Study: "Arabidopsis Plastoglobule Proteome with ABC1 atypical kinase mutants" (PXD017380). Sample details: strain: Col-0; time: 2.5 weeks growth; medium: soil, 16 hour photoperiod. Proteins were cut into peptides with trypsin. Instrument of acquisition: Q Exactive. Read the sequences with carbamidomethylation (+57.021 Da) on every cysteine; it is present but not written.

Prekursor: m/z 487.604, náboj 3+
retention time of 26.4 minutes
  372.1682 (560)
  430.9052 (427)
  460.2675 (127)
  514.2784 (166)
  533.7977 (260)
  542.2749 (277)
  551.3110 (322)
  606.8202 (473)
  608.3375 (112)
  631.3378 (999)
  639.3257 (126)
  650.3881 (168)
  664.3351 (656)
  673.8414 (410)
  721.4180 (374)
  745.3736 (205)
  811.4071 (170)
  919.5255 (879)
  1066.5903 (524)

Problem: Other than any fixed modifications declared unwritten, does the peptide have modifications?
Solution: No reportable modification.

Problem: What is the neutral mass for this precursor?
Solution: The value is 1459.790 Da, the product of (m/z − 1.00728) and 3.

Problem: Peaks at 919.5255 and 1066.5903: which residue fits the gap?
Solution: Gap of 147.0648 observed, consistent with residue mass 147.0684 for phenylalanine (F).

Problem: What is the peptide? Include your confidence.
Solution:
* AVSHFPTAVKEFK, 0.99

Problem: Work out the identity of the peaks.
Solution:
372.1682	internal-SHF
460.2675	y8^2+
514.2784	a5
533.7977	y9^2+
542.2749	b5
551.3110	y4
639.3257	b6
650.3881	y5
721.4180	y6
811.4071	b8
919.5255	y8
1066.5903	y9